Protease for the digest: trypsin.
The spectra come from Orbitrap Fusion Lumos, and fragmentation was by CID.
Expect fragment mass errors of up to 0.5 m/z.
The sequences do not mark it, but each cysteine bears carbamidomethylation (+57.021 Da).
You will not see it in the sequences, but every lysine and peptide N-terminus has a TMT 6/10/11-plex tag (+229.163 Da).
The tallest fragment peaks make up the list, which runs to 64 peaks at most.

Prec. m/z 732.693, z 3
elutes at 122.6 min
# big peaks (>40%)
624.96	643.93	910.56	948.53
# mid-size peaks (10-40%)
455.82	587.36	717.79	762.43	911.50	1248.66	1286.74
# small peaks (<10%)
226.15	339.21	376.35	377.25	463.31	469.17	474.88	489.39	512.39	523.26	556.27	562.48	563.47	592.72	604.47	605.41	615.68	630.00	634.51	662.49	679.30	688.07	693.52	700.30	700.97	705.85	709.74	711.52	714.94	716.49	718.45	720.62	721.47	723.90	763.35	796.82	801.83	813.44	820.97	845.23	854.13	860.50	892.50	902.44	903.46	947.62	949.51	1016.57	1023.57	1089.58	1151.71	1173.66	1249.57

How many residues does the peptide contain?
18 residues in total.

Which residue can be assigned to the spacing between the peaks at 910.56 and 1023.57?
The gap is 113.01, which matches leucine or isoleucine (L/I), residue mass 113.08.

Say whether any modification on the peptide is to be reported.
Yes, it has oxidation on M16 and oxidation on M17.

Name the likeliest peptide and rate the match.
STSEGAWPQLPSGLSM[+15.9949]M[+15.9949]R
Probability correct: 99%
Competing matches: none close

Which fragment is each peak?
ion	m/z
y8(2+)	455.82
y3	469.17
y9(2+)	512.39
y4	556.27
b9(2+)	587.36
y11(2+)	624.96
b4	634.51
b10(2+)	643.93
y12(2+)	717.79
b6	762.43
b6 iso1	763.35
y7	813.44
b14(2+)	820.97
y8-H2O	892.50
y8	910.56
y8 iso1	911.50
b7	948.53
b7 iso1	949.51
y9	1023.57
y10	1151.71
b9	1173.66
y11	1248.66
y11 iso1	1249.57
b10	1286.74

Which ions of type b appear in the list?
b4, b6, b7, b9, b10 and b14.

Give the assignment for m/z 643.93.
For m/z 643.93, the assignment is b10(2+): the first 10 residues (STSEGAWPQL), charge 2+.

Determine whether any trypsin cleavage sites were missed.
The peptide contains none.